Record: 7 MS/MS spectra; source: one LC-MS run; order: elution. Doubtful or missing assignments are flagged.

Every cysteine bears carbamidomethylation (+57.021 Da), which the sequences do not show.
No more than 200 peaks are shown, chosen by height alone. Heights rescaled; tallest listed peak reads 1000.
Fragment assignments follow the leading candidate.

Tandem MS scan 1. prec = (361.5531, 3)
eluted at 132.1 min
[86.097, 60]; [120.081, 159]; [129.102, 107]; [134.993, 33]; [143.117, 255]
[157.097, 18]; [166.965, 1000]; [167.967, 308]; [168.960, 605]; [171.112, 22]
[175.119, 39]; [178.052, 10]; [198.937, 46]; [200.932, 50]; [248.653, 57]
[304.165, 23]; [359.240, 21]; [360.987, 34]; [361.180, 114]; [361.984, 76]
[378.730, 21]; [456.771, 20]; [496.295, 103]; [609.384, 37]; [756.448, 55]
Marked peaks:
y(1): 175.12
y(3): 359.24
y(4): 496.30
y(4)(2+): 248.65
y(5): 609.38
y(6): 756.45
y(6)(2+): 378.73
y(8)(2+): 456.77
b(2): 171.11
a(2): 143.12
internal GVF: 304.17
imm. L/I: 86.10
imm. F: 120.08
Putative peptide: AVGVFLHALR (confidence 0.99)

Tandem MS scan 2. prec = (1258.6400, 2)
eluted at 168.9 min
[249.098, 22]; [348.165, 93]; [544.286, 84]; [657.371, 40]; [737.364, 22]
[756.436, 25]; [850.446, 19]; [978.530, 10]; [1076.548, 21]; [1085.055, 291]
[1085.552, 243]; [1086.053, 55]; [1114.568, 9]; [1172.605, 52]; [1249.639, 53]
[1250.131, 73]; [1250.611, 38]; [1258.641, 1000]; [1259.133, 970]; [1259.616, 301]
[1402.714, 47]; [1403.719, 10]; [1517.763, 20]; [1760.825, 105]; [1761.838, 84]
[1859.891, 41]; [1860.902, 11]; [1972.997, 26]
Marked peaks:
y(7): 737.36
y(8): 850.45
y(9): 978.53
y(11): 1172.61
y(13): 1402.71
y(14): 1517.76
y(16): 1760.83
y(17): 1859.89
y(18): 1973.00
y(20)(2+): 1085.06
b(2): 249.10
b(3): 348.17
b(5): 544.29
b(6): 657.37
b(7): 756.44
b(10): 1114.57
y(20)-NH3(2+): 1076.55
prec-H2O(2+): 1249.64
prec(2+): 1258.64
y(20)(2+) 13C: 1085.55
y(20)(2+) 13C2: 1086.05
prec-H2O(2+) 13C: 1250.13
prec(2+) 13C: 1259.13
y(13) 13C: 1403.72
y(16) 13C: 1761.84
y(17) 13C: 1860.90
Putative peptide: (pyro)-QHVPVLVNEDMVGHKLGEFAGTR (confidence 0.99)

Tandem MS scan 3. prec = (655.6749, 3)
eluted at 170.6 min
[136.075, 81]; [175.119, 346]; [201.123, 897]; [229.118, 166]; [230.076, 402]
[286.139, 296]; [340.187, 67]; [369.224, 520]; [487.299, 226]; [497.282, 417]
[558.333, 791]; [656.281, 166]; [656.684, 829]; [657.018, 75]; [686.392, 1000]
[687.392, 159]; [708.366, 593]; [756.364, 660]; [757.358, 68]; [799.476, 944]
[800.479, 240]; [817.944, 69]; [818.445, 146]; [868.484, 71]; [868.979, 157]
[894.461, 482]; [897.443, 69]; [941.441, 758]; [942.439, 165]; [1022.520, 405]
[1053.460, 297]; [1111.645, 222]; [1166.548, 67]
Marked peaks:
y(1): 175.12
y(4): 487.30
y(5): 558.33
y(6): 686.39
y(7): 799.48
y(10): 1111.65
y(15)(2+): 817.94
y(16)(2+): 868.48
b(2): 230.08
b(10): 1053.46
b(11): 1166.55
y(6) 13C: 687.39
y(7) 13C: 800.48
Putative peptide: DNTSAEHVQAILQAQLAR (confidence 0.99)
Probably co-isolated: DLGMGAFYAVGQGSDQPPR (3+), giving b(2) 229.12, b(3) 286.14, y(3) 369.22, y(4) 497.28, y(7) 756.36, y(9) 941.44

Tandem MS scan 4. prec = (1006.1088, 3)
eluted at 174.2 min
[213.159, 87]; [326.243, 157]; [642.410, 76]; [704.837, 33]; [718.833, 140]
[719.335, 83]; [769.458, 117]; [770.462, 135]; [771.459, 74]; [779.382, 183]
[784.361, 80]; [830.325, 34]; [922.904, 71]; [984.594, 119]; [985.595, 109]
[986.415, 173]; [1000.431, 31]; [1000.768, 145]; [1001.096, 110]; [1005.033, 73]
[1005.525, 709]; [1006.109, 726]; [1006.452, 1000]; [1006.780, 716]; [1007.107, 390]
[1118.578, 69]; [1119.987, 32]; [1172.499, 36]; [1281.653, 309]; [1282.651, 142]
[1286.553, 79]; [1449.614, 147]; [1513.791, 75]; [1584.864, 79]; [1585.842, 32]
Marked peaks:
y(6): 830.33
y(8): 986.42
y(9): 1172.50
y(10): 1286.55
y(11): 1449.61
b(6): 779.38
b(11)(2+): 718.83
b(12)(2+): 784.36
b(14)(2+): 922.90
prec-NH3(3+): 1000.43
prec(3+): 1006.11
b(11)(2+) 13C: 719.34
prec(3+) 13C: 1006.45
prec(3+) 13C2: 1006.78
prec(3+) 13C3: 1007.11
Putative peptide: RDEIQHPFFEHMYNWGVTACCYR (confidence 0.90)

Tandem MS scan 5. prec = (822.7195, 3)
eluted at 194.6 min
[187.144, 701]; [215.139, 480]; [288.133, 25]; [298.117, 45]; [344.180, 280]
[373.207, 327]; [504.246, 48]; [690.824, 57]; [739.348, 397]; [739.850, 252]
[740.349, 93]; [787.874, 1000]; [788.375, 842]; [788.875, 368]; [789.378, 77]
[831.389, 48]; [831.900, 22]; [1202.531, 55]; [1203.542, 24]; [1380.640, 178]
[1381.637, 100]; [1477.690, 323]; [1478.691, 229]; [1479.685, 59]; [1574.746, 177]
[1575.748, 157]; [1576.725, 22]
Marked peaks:
y(3): 373.21
y(4): 504.25
y(11): 1380.64
y(11)(2+): 690.82
y(12): 1477.69
y(12)(2+): 739.35
y(13): 1574.75
y(13)(2+): 787.87
y(14)(2+): 831.39
b(2): 215.14
b(3): 344.18
a(2): 187.14
y(12)(2+) 13C: 739.85
y(12)(2+) 13C2: 740.35
y(13)(2+) 13C: 788.38
y(13)(2+) 13C2: 788.88
y(13)(2+) 13C3: 789.38
y(11) 13C: 1381.64
y(12) 13C: 1478.69
y(12) 13C2: 1479.69
y(13) 13C: 1575.75
Putative peptide: TLEWSTSSPPPFYNFAHMPEK (confidence 0.80) / TIEWSTSSPPPFYNFAHMPEK (confidence 0.10)
The I/L forms fit the peaks equally well.

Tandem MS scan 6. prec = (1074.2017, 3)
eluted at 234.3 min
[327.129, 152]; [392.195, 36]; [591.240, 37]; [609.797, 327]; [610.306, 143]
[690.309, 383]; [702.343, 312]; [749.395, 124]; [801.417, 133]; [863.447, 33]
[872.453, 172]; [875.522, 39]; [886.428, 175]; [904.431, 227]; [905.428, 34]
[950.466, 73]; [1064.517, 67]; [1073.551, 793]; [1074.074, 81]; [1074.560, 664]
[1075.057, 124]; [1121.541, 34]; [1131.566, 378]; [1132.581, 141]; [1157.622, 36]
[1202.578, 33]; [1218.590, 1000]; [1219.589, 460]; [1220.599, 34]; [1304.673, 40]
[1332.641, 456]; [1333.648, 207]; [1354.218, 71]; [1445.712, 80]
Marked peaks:
y(3): 392.20
y(6): 749.40
y(8): 863.45
y(9): 950.47
y(10): 1064.52
y(11): 1121.54
y(12): 1218.59
y(12)(2+): 609.80
y(13): 1332.64
y(14): 1445.71
b(8): 904.43
b(8)-H2O: 886.43
internal PND: 327.13
internal PNDTY: 591.24
internal PNDTYV: 690.31
internal PFIQTD: 702.34
b(8) 13C: 905.43
y(12) 13C: 1219.59
y(12) 13C2: 1220.60
y(13) 13C: 1333.65
Putative peptide: TLPNDTYVPFIQTDVAINPGNSGGPLFNMK (confidence 0.90)

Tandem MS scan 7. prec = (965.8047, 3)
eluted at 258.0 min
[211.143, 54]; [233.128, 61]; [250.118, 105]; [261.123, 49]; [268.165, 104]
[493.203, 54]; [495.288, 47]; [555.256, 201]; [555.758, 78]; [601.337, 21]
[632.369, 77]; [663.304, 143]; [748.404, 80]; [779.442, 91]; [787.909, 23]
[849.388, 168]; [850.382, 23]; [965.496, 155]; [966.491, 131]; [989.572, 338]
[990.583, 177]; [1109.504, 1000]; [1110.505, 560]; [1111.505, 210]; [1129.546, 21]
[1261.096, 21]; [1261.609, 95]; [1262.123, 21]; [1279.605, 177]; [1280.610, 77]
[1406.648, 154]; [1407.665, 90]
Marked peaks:
y(4): 493.20
y(6): 663.30
y(7): 849.39
y(9): 1109.50
y(9)(2+): 555.26
y(11): 1279.61
b(5): 601.34
b(6): 748.40
b(12): 1406.65
y(11)-H2O: 1261.61
a(2): 250.12
internal PL: 211.14
internal YP-CO: 233.13
internal YP: 261.12
internal PLG: 268.17
y(9)(2+) 13C: 555.76
y(9) 13C: 1110.51
y(9) 13C2: 1111.51
y(11) 13C: 1280.61
Putative peptide: NYPLLFAQSEENPLGIPYWGIECGK (confidence 0.90)

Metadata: The biological material was derived from Pseudomonas putida KT2440. Sample details: strain: PaW85 (KT2440 isogenic); material: whole cells; genotype: wild type; medium: M9 glucose + casamino acids; time: mid-log phase. Proteolysis was carried out with trypsin. The measurements were made on LTQ Orbitrap XL.